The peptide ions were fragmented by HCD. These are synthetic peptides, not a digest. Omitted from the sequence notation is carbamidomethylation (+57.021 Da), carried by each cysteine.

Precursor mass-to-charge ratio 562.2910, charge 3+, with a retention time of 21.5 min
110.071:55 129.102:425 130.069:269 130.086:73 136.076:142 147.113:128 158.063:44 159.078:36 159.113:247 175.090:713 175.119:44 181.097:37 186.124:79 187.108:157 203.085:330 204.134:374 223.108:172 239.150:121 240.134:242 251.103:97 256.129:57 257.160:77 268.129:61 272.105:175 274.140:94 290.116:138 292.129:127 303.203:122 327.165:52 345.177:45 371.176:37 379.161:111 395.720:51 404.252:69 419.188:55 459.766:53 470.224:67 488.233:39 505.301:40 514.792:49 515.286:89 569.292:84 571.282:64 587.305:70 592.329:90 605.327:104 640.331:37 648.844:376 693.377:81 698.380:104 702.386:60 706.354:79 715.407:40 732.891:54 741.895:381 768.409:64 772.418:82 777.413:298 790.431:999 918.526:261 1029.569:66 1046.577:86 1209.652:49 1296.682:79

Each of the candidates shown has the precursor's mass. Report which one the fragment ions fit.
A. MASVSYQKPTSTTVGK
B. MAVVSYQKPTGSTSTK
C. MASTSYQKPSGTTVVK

The answer is A, MASVSYQKPTSTTVGK. b and y ion matches: 21 for A, 4 for B and 6 for C.

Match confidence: high
Identified fragments:
129.102	y1-H2O
130.086	y1-NH3
136.076	immonium Y
147.113	y1
159.078	AS internal
175.090	a2
186.124	y2-H2O
187.108	y2-NH3
203.085	b2
204.134	y2
223.108	SY-CO internal
251.103	SY internal
256.129	SVS-H2O internal
257.160	QK internal
272.105	b3-H2O
274.140	SVS internal
290.116	b3
292.129	YQ internal
303.203	y3
345.177	ASVS internal
371.176	b4-H2O
379.161	SYQ internal
395.720	y8++
404.252	y4
459.766	y9++
488.233	b9-NH3++
505.301	y5
514.792	y10-H2O++
515.286	y10-NH3++
587.305	PTSTTV internal
592.329	y6
605.327	y11++
640.331	y12-NH3++
648.844	y12++
693.377	y7
698.380	y13++
732.891	y14-H2O++
741.895	y14++
768.409	y15-H2O++
772.418	y8-H2O
777.413	y15++
790.431	y8
918.526	y9
1046.577	y10
1209.652	y11
1296.682	y12